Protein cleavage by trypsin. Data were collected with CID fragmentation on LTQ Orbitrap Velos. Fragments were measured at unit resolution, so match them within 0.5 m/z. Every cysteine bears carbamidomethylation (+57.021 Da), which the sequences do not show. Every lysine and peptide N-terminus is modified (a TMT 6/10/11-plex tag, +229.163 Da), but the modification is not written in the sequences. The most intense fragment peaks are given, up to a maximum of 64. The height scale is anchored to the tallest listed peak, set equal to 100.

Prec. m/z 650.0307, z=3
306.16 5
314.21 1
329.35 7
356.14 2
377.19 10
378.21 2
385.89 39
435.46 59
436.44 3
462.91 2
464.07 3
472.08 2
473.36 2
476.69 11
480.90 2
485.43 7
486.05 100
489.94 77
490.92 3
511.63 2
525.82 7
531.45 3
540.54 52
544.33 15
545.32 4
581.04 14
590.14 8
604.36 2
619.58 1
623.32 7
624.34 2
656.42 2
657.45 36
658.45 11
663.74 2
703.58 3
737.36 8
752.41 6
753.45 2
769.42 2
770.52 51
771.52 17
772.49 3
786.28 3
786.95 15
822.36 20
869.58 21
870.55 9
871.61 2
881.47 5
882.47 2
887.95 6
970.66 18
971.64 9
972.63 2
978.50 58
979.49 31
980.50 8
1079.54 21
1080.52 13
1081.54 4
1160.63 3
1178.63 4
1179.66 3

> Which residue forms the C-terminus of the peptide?
Residue: arginine (R).

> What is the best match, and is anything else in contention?
  AATALLVTPEEFVAMR, 99%

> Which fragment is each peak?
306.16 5 y2
314.21 1 unknown
329.35 7 unknown
356.14 2 unknown
377.19 10 y3
378.21 2 y3 iso1
385.89 39 b6²⁺
435.46 59 b7²⁺
436.44 3 unknown
462.91 2 unknown
464.07 3 unknown
472.08 2 unknown
473.36 2 b3
476.69 11 unknown
480.90 2 unknown
485.43 7 unknown
486.05 100 b8²⁺
489.94 77 y8²⁺
490.92 3 unknown
511.63 2 unknown
525.82 7 unknown
531.45 3 y9-H2O²⁺
540.54 52 y9²⁺
544.33 15 b4
545.32 4 b4 iso1
581.04 14 y10-H2O²⁺
590.14 8 y10²⁺ or b10-H2O²⁺
604.36 2 unknown
619.58 1 unknown
623.32 7 y5
624.34 2 y5 iso1
656.42 2 unknown
657.45 36 b5
658.45 11 b5 iso1
663.74 2 unknown
703.58 3 unknown
737.36 8 b12²⁺
752.41 6 y6
753.45 2 y6 iso1
769.42 2 unknown
770.52 51 b6
771.52 17 b6 iso1
772.49 3 unknown
786.28 3 unknown
786.95 15 b13²⁺
822.36 20 b14²⁺
869.58 21 b7
870.55 9 b7 iso1
871.61 2 unknown
881.47 5 y7
882.47 2 y7 iso1
887.95 6 unknown
970.66 18 b8
971.64 9 b8 iso1
972.63 2 unknown
978.50 58 y8
979.49 31 y8 iso1
980.50 8 unknown
1079.54 21 y9
1080.52 13 y9 iso1
1081.54 4 unknown
1160.63 3 y10-H2O
1178.63 4 y10
1179.66 3 y10 iso1

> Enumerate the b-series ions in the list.
b3, b4, b5, b6, b7, b8, b12, b13 and b14.

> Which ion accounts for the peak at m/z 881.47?
Identity of m/z 881.47: y7 - the last 7 residues (EEFVAMR), charge 1+.

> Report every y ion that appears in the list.
y2, y3, y5, y6, y7, y8, y9 and y10.